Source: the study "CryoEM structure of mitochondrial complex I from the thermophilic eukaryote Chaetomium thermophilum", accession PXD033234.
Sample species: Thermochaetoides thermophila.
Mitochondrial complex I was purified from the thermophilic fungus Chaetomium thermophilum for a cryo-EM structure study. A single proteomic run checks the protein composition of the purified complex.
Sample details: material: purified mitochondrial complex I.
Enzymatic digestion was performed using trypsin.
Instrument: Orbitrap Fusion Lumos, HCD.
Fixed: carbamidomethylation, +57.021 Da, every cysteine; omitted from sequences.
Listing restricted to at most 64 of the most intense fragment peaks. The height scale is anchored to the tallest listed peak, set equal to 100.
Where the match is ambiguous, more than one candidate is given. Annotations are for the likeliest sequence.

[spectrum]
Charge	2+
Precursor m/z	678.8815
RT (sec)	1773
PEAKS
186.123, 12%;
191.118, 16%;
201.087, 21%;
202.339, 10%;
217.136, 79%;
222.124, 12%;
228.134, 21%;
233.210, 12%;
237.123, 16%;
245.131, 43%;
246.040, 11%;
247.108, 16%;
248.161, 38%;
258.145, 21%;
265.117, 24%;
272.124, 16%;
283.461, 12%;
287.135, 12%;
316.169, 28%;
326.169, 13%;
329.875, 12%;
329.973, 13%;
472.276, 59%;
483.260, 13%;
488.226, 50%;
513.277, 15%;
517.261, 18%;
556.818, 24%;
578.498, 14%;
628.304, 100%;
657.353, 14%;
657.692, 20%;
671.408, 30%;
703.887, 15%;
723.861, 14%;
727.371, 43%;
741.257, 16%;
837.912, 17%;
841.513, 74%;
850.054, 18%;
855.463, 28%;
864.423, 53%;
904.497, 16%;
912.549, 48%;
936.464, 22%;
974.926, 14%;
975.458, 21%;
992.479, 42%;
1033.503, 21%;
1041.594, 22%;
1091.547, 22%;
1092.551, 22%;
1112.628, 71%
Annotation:
y4	472.276
y6	671.408
y8	841.513
y9	912.549
y10	1041.594
y11	1112.628
y11++	556.818
b2	245.131
b3	316.169
y2-H2O	258.145
b10-NH3++	483.260
a2	217.136
internal-AEA	272.124
internal-PVE	326.169
Sequence: MLAEAGLAKPVEK, probability 99%
Modifications: none
Formula: C60H105N15O18S
Theoretical neutral mass: 1355.7483 Da
Mass error: +0.1 ppm
Explained intensity: 38%
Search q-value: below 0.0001
Species: Chaetomium thermophilum
Neutral mass: 1355.748 Da
Apparently also in the isolation window: NRIEDVKQM(+15.99)SEVVEITK [z=3] - y2 248.161, b4 513.277, b5 628.304, b6 727.371, b7 855.463, y8 904.497